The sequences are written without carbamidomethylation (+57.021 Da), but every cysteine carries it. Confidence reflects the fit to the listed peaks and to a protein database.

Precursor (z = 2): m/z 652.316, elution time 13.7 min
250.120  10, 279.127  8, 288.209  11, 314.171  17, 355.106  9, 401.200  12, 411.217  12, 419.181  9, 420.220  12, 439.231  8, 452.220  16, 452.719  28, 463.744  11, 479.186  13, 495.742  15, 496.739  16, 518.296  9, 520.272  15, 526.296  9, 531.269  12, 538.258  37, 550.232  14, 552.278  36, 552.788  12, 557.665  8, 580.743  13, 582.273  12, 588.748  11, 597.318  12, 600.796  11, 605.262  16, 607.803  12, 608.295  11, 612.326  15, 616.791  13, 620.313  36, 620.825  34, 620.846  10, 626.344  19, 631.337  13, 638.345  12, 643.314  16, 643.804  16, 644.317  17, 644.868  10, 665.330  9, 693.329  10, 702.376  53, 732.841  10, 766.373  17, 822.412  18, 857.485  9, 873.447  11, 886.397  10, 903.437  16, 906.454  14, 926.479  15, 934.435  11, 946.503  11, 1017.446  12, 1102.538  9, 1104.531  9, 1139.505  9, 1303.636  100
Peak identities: 518.30: y4, 665.33: y5 +M(ox), 766.37: y6 +T, 903.44: y7 +H, 452.22: y7^2, 495.74: y8^2 +S, 552.28: y9^2 +L, 616.79: y10^2 +E, 314.17: b3 +AEL, 401.20: b4 +S, 538.26: b5 +H, 702.38: y6-64, 886.40: y7-17, 420.22: y7-64^2, 607.80: y10-18^2, 608.30: y10-17^2, 643.31: parent-18^2, 643.80: parent-17^2, 1303.64: parent, 439.23: LSHT internal
Sequences that fit:
1. AELSHTM(ox)TELR [99%]
Formula: C53H90N16O20S | Theoretical neutral mass: 1302.6238 Da | Matched intensity: 43% | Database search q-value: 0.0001 | Source protein: Complement C1q-like protein 2 (LOC106568124, A0A1S3LRM2) | Precursor neutral mass: 1302.617 Da

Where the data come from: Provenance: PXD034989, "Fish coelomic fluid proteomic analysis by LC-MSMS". The sample was digested using trypsin. Data were collected on timsTOF Pro.